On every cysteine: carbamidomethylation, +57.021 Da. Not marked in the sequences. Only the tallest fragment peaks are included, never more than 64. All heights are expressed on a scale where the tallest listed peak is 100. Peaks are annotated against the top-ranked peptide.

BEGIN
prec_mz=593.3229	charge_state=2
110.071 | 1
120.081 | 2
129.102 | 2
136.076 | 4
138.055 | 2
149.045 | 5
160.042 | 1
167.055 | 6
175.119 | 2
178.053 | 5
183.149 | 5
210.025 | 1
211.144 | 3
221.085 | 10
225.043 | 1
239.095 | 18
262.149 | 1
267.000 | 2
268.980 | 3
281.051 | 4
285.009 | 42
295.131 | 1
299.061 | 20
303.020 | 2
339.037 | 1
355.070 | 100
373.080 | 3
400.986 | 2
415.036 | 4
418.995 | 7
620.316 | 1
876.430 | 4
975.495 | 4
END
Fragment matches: y1 +R 175.119, y5 620.316, y8 +GAQ 876.430, y9 +V 975.495, b2 +PL 211.144, a2 183.149, immonium Y 136.076
Hits:
  PLVGAQPYQGR (low, 50%)

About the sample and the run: Cleaved with trypsin. Mass spectrometer: Orbitrap Fusion. Fragments with a clear isotope pattern were recalculated as singly charged ions.